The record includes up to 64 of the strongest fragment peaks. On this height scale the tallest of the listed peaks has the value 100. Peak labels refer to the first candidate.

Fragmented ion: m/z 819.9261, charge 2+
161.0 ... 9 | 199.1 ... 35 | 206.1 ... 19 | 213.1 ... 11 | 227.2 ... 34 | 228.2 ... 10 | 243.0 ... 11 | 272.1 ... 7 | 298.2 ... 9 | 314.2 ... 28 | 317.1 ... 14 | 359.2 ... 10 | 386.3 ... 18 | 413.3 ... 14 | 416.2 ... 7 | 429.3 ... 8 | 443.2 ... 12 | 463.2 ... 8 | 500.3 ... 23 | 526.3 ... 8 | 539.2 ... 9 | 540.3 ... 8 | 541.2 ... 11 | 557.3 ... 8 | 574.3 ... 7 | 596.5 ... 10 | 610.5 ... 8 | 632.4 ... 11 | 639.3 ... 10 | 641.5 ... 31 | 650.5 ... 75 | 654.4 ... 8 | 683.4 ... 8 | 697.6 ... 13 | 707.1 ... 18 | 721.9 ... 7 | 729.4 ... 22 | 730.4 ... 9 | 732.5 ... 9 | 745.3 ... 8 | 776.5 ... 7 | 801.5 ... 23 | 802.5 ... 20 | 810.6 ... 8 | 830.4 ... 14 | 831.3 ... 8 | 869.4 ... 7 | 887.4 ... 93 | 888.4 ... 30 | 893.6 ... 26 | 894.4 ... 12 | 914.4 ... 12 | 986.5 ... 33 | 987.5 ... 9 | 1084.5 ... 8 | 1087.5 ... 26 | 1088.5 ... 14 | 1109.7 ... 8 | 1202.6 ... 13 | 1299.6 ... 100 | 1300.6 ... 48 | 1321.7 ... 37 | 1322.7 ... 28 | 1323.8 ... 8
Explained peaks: y(3) +HTR 413.3, y(4) +S 500.3, y(7) +GGD 729.4, y(8) +T 830.4, y(9) +G 887.4, y(10) +V 986.5, y(11) +T 1087.5, y(12) +D 1202.6, y(13) +P 1299.6, y(13)++ 650.5, y(14)++ +L 707.1, b(2) +LL 227.2, y(6)-H2O 654.4, y(9)-H2O 869.4, y(13)-H2O++ 641.5, a(2) 199.1, y(7) 13C 730.4, y(8) 13C 831.3, y(9) 13C 888.4, y(10) 13C 987.5, y(11) 13C 1088.5, y(13) 13C 1300.6
Best hit: LLLPDTVGTGGDSHTR (98%)
Formula: C69H115N21O25 | Calculated mass: 1637.8373 Da | Precursor mass error: +0.2 ppm | Explained intensity: 56% | Cleavages seen: 10 of 15 | Precursor neutral mass: 1637.838 Da | Order taken from the database: G10-D12, H14-R16

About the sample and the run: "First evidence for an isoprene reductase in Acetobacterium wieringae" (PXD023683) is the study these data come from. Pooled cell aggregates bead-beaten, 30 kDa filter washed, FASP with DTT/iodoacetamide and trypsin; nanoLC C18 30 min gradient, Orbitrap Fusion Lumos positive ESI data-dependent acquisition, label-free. Experimental condition: organism: enrichment culture (Acetobacterium wieringae and Comamonas sp.); material: cells; medium: H2/bicarbonate minimal medium; treatment: no isoprene; time: 10 days. The enzyme used for digestion was trypsin. Run on Orbitrap Fusion Lumos, fragmented with HCD. Fragments were measured at unit resolution, so match them within 0.5 m/z.